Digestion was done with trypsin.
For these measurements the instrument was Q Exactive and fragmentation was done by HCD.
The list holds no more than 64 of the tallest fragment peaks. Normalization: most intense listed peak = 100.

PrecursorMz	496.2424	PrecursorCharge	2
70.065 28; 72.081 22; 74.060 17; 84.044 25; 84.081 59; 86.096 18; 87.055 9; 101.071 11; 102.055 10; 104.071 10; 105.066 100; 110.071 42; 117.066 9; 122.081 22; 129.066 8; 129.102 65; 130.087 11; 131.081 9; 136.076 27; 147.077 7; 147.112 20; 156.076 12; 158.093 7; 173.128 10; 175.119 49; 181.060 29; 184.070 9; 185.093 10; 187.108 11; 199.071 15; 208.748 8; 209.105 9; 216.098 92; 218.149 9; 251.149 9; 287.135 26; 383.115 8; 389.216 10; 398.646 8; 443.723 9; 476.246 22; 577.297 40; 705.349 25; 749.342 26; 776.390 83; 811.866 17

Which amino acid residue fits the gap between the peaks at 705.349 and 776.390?
A gap of 71.041 fits alanine (A), residue mass 71.037.

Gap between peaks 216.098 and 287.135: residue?
A gap of 71.037 fits alanine (A), residue mass 71.037.

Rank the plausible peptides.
{"SQAQTSVDR": "very high"}

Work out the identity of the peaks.
72.081: immonium V, 74.060: immonium T, 84.044: immonium Q-NH3, 101.071: immonium Q, 158.093: y1-NH3, 175.119: y1, 199.071: b2-NH3, 216.098: b2, 287.135: b3, 389.216: y3, 443.723: y8-H2O 2+, 476.246: y4, 577.297: y5, 705.349: y6, 776.390: y7

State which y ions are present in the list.
y1, y3, y4, y5, y6 and y7.